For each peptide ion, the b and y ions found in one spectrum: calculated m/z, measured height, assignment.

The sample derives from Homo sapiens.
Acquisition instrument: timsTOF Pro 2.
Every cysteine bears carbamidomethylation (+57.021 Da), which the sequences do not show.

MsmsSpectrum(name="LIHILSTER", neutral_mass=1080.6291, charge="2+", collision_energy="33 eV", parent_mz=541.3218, Mz=[304.162,364.234,477.318,492.241,590.402,605.325,718.409,855.468], rel=[22,54,30,42,43,93,100,65], ann=["y2","b3","b4","y4","b5","y5","y6","y7"])

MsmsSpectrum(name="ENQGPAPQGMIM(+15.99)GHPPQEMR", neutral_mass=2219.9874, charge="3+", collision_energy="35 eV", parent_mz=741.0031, Mz=[379.187,429.173,549.745,660.313,757.366,781.348,812.873,896.918,989.458], rel=[99,65,100,88,76,57,90,85,92], ann=["y6++","b4","y9++","y5","y6","b15++","y14++","y16++","y18++"])

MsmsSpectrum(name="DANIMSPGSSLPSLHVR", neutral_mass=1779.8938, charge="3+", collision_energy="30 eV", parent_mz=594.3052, Mz=[274.187,301.114,354.711,411.246,411.253,414.198,526.796,545.239,575.322,611.362,618.838,684.359,708.415,786.345,797.922,995.563,1052.585,1149.637], rel=[30,41,100,25,9,31,44,39,52,25,48,34,26,41,43,27,22,32], ann=["y2","b3","y6++","y3","y7++","b4","y10++","b5","y11++","y5","y12++","y13++","y6","b8","y15++","y9","y10","y11"])

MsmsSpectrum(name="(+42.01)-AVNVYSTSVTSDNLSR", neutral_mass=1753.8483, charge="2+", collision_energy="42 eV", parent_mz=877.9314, Mz=[327.166,375.235,426.235,489.278,589.298,604.305,676.330,691.337,777.378,792.385,891.453,978.485,1079.533,1166.565,1329.628,1428.697], rel=[73,35,100,31,33,26,30,77,23,73,35,43,31,25,22,15], ann=["b3","y3","b4","y4","b5","y5","b6","y6","b7","y7","y8","y9","y10","y11","y12","y13"])

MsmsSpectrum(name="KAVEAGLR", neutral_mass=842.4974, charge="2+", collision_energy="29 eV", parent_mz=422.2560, Mz=[288.203,299.208,345.224,416.262,545.304,644.373,715.410], rel=[35,55,31,46,49,35,100], ann=["y2","b3","y3","y4","y5","y6","y7"])

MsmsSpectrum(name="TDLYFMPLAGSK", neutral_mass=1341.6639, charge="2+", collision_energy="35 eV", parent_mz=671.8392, Mz=[217.082,330.166,493.229,572.340,640.298,703.381,850.449,1013.512], rel=[90,91,40,78,79,72,100,51], ann=["b2","b3","b4","y6","b5","y7","y8","y9"])

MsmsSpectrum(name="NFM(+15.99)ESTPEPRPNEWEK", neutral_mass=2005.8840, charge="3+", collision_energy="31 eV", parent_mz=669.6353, Mz=[262.119,409.154,462.235,528.267,538.197,625.229,641.315,691.839,735.355,799.876,802.373,873.394,1055.527,1382.670], rel=[39,100,43,51,31,50,52,47,89,46,32,85,25,24], ann=["b2","b3","y3","y8++","b4","b5","y10++","y11++","y12++","y13++","y6","y14++","y8","y11"])

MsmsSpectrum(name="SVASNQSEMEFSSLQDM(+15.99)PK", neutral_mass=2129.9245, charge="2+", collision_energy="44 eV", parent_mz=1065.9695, Mz=[244.166,391.201,459.220,506.228,587.278,634.286,674.310,747.371,803.353,834.403,921.435,934.393,1063.436,1068.503,1328.586,1457.629], rel=[75,56,39,98,47,59,56,29,50,42,48,66,48,100,33,36], ann=["y2","y3","b5","y4","b6","y5","b7","y6","b8","y7","y8","b9","b10","y9","y11","y12"])

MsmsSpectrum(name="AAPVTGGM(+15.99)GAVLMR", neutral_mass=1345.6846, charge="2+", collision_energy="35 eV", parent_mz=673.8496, Mz=[240.134,339.203,419.243,440.250,497.272,518.312,589.349,646.370,793.406,829.387,850.427,907.449,1008.497,1107.565,1204.618], rel=[89,54,54,95,69,88,23,51,94,47,41,92,100,77,60], ann=["b3","b4","y3","b5","b6","y4","y5","y6","y7","b10","y8","y9","y10","y11","y12"])

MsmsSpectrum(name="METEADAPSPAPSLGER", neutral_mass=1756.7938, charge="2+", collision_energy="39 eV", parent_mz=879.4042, Mz=[261.090,304.162,361.183,362.138,491.181,562.218,658.352,677.245,748.282,826.442,913.474,932.367,1010.527,1081.564,1100.456,1196.591], rel=[54,51,70,98,92,80,81,85,100,63,24,27,14,14,31,41], ann=["b2","y2","y3","b3","b4","b5","y6","b6","b7","y8","y9","b9","y10","y11","b11","y12"])